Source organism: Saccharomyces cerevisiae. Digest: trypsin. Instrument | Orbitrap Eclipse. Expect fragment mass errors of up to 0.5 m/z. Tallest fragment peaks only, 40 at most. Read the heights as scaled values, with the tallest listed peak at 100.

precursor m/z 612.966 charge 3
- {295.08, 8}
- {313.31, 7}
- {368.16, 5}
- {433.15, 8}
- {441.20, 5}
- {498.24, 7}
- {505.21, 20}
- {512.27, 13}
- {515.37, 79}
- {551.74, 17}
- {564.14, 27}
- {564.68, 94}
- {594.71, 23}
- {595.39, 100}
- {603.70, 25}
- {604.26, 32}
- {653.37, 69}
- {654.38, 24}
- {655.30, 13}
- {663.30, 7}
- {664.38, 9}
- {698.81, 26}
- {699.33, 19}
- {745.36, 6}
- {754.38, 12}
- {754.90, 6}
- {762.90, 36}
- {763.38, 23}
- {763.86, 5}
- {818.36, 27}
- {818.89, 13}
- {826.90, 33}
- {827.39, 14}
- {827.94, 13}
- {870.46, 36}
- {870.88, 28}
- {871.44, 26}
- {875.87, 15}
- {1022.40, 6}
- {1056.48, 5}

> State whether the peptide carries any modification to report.
None to report.

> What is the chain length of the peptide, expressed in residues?
17 residues in total.

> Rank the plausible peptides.
PSQQANSDNNKPPQSPK 0.99

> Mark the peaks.
* 653.37 = y6
* 505.21 = y9^2+
* 663.30 = y12^2+
* 698.81 = y13^2+
* 762.90 = y14^2+
* 826.90 = y15^2+
* 551.74 = y15^3+
* 870.46 = y16^2+
* 441.20 = b4
* 512.27 = b5
* 1056.48 = b10
* 295.08 = b3-H2O
* 654.38 = y6 M+1